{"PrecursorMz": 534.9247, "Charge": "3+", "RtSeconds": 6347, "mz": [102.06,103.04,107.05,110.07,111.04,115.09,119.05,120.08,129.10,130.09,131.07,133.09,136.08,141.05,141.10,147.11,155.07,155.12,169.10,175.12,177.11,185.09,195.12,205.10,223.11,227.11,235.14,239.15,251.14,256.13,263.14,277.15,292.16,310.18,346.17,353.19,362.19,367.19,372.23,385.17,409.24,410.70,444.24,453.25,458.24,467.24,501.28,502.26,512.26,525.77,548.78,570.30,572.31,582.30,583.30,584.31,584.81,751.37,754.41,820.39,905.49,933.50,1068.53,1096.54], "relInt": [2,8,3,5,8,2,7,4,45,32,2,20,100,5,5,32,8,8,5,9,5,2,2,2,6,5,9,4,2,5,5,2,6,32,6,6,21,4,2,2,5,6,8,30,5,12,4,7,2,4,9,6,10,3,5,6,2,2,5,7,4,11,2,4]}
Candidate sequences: {"SRKESYS[Phospho]IYVYK": "probable", "SRKES[Phospho]YSIYVYK": "unlikely"}
The doubt is over which residue is modified.
Mods: phosphorylation on S7
Calculated mass: 1601.7491 Da
Bonds covered: 7 of 11
Neutral mass: 1601.752 Da
Residues the ladder does not order: S1-K3, S5-Y6, S7-I8
Ion assignments for the first candidate:
- 102.06: imm E
- 129.10: y1-H2O
- 130.09: y1-NH3
- 136.08: imm Y
- 147.11: y1
- 227.11: b2-NH3
- 235.14: YV-CO internal
- 251.14: b4^2+
- 263.14: YV internal
- 292.16: y2-H2O
- 310.18: y2
- 367.19: b6-H2O^2+
- 372.23: b3
- 409.24: y3
- 410.70: b7-H3PO4^2+
- 467.24: b8-H3PO4^2+
- 501.28: b4
- 502.26: parent-H3PO4^3+
- 548.78: b9-H3PO4^2+
- 570.30: b5-H2O
- 572.31: y4
- 751.37: b6
- 754.41: y6-H3PO4
- 820.39: b7-H3PO4
- 1096.54: b9-H3PO4

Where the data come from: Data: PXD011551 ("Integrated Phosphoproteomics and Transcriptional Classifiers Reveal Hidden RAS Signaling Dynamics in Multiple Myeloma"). The sample was sourced from Homo sapiens. Cells lysed in guanidine HCl, trypsin digested, desalted on C18, phosphopeptides enriched by Fe3+-IMAC; nanoLC 3.5 h gradient on C18, Q Exactive Plus, data-dependent HCD, label-free. Experimental condition: health: multiple myeloma; strain: AMO-1; extract: phosphopeptide enrichment (Fe3+-IMAC). Digestion: trypsin. Tandem mass spectra were obtained on Q Exactive Plus by means of HCD fragmentation.